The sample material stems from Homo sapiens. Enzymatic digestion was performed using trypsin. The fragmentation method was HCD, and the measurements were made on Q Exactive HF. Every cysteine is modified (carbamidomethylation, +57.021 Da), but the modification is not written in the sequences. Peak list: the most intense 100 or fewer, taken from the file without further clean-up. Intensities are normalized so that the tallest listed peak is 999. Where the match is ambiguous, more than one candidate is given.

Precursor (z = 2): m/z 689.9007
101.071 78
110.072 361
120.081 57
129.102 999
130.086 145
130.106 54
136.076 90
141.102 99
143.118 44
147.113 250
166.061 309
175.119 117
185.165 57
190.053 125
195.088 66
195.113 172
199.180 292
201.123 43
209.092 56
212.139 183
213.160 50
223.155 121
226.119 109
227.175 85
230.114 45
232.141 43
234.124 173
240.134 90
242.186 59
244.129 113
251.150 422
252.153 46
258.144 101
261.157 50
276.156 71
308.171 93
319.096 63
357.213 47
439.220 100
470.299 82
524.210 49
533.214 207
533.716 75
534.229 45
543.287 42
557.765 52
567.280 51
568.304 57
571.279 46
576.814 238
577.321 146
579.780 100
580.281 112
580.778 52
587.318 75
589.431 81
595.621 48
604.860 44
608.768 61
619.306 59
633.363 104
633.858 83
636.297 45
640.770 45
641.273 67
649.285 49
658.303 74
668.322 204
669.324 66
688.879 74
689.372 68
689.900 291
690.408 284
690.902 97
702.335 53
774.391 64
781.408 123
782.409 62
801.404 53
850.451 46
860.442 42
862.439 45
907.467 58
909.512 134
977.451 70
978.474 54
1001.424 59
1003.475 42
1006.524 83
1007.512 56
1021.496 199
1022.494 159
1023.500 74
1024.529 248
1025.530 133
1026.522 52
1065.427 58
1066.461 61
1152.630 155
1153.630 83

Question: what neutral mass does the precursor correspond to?
It is 1377.787 Da, since (m/z − 1.00728) × 2 gives that value.

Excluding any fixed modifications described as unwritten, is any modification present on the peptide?
No, none.

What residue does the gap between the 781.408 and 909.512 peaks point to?
The distance between the peaks is 128.104, which fits the residue mass of lysine (K), 128.095.

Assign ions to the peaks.
147.113 y1 +K
276.156 y2 +E
439.220 y3 +Y
567.280 y4 +Q
668.322 y5 +T
781.408 y6 +I
909.512 y7 +K
1024.529 y8 +D
1152.630 y9 +K
576.814 y9++
633.363 y10++ +L
227.175 b2 +LL
470.299 b4 +KD
129.102 y1-H2O
130.086 y1-NH3
258.144 y2-H2O
1006.524 y8-H2O
1007.512 y8-NH3
568.304 y9-NH3++
199.180 a2
689.900 prec++
357.213 int(LKD)
101.071 imm(Q)
136.076 imm(Y)
130.106 y1-H2O isotope
577.321 y9++ isotope
669.324 y5 isotope
690.408 prec++ isotope
782.409 y6 isotope
1025.530 y8 isotope
1153.630 y9 isotope

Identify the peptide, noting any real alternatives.
1. LLKDKITQYEK (very high)